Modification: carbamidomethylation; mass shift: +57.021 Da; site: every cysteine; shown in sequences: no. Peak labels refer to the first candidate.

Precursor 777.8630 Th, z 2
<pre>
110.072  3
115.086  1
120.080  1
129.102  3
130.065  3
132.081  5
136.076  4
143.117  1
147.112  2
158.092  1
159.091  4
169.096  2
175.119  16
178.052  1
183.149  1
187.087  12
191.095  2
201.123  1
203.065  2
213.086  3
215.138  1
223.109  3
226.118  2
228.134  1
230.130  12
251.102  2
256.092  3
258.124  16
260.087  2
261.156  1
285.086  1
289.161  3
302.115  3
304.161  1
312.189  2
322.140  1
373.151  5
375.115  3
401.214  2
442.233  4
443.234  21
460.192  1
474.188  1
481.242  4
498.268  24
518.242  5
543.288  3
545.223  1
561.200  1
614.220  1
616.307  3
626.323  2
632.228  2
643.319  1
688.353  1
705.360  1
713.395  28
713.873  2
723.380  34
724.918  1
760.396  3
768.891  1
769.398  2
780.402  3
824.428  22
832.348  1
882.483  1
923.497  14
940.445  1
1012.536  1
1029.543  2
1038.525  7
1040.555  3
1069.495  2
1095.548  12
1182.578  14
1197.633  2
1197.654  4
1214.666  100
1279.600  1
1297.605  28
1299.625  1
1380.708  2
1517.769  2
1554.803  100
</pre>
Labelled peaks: 175.119 y1 +R | 304.161 y2 +E | 401.214 y3 +P | 498.268 y4 +P | 626.323 y5 +Q | 723.380 y6 +P | 824.428 y7 +T | 923.497 y8 +V | 1038.525 y9 +D | 1095.548 y10 +G | 1182.578 y11 +S | 1297.605 y12 +D | 258.124 b2 +AW | 373.151 b3 +D | 632.228 b6 +SGD | 832.348 b8 +VT | 158.092 y1-NH3 | 481.242 y4-NH3 | 1279.600 y12-H2O | 614.220 b6-H2O | 230.130 a2 | 260.087 internal DSG | 375.115 internal DSGD | 159.091 W immonium
Peptide call: AWDSGDVTPQPPER
Estimated probability: 99%
Other candidates: none
Mods: none | Chemical formula: C67H99N19O24 | Monoisotopic mass: 1553.7110 Da | Intensity explained: 38% | From protein: Glutamate synthase (NADPH) small chain (gltB2, A0ABY3Z900) | Position in protein: 128-141 | Organism: Streptomyces rimosus

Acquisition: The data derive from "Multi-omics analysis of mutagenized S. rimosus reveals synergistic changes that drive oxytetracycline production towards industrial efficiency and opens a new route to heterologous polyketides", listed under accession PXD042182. The analysed material came from Streptomyces rimosus subsp. rimosus. The digestion used trypsin. The instrument was Q Exactive HF. Fragment peaks have been charge-reduced to 1+ wherever their charge could be determined.